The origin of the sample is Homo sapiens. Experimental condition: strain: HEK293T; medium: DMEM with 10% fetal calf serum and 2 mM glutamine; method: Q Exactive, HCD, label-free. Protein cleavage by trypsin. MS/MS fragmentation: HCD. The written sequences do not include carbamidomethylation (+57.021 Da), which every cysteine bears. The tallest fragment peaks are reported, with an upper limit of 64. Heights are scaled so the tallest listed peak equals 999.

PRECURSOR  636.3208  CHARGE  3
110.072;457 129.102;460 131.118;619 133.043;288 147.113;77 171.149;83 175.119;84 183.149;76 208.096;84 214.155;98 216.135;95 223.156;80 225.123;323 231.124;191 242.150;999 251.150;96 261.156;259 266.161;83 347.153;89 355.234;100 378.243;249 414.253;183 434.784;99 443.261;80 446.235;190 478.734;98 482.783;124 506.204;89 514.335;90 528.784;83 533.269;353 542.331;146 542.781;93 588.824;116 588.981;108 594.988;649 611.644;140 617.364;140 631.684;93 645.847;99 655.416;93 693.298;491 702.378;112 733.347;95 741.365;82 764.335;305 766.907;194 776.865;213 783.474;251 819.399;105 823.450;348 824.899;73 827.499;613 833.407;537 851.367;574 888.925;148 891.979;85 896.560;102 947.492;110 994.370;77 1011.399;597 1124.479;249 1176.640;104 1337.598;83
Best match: LQLSKNVLCSACSGQGGK (confident)
Mods: only the fixed ones | Molecular formula: C77H135N25O27S2 | Mass error: +0.3 ppm | Bond coverage: 13 of 17 | From protein: DnaJ homolog subfamily A member 2 (DNAJA2, O60884) | Protein's organism: Homo sapiens | Precursor neutral mass: 1905.941 Da | Order taken from the database: L1-Q2, N6-V7, G14-Q15
What each peak is:
129.10,y(1)-H2O
133.04,C(cam) immonium
147.11,y(1)
214.16,a(2)
216.14,int. SK
225.12,b(2)-NH3
242.15,b(2)
261.16,y(3)
347.15,y(7)^2+
355.23,b(3)
443.26,int. LSKN
446.24,y(5)
506.20,y(10)^2+
533.27,y(6)
693.30,y(7)
733.35,y(14)^2+
764.34,y(8)
776.87,y(15)^2+
783.47,b(7)
824.90,y(16)-NH3^2+
833.41,y(16)^2+
851.37,y(9)
888.93,y(17)-NH3^2+
896.56,b(8)
994.37,y(10)-NH3
1011.40,y(10)
1124.48,y(11)
1337.60,y(13)